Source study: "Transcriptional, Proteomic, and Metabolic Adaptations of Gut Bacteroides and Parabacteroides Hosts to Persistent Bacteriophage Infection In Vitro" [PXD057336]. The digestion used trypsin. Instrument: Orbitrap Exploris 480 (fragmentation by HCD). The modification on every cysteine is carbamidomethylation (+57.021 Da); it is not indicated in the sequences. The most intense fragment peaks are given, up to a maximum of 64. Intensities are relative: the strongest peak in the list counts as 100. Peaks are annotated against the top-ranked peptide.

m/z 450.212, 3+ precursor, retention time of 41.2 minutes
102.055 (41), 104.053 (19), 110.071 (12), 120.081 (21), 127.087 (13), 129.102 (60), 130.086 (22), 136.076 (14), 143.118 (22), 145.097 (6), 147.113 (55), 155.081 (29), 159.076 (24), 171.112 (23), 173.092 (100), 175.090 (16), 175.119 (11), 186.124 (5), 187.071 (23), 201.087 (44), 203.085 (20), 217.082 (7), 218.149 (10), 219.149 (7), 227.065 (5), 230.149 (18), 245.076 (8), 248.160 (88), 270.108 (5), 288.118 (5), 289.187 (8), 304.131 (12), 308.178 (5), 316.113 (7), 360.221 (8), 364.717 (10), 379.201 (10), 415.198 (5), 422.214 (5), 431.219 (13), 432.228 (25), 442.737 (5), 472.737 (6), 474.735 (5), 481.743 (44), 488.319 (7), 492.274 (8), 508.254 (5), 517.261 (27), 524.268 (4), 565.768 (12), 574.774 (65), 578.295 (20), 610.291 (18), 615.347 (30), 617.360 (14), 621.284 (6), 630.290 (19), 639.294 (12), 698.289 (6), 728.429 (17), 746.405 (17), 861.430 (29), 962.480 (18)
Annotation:
ion	m/z
y1	147.113
y2	218.149
y3	289.187
y3 2+	145.097
y4	360.221
y5	488.319
y6	617.360
y7	746.405
y8	861.430
y8 2+	431.219
y9	962.480
y9 2+	481.743
y10 2+	517.261
y11 2+	574.774
y12 2+	639.294
b2	201.087
b3	316.113
y1-H2O	129.102
y1-NH3	130.086
y8-H2O 2+	422.214
y9-H2O 2+	472.737
y10-H2O 2+	508.254
y11-H2O 2+	565.768
y12-H2O 2+	630.290
a2	173.092
a3	288.118
internal DA-CO	159.076
internal DA	187.071
internal TD	217.082
internal ED-H2O	227.065
internal ED	245.076
Imm-E	102.055
Plausible peptides:
1. AEDATDEEKAAAK	high, 99%
Chemical formula: C54H89N15O25; Theoretical neutral mass: 1347.6154 Da; Share of listed intensity explained: 59%; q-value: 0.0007; Precursor neutral mass: 1347.614 Da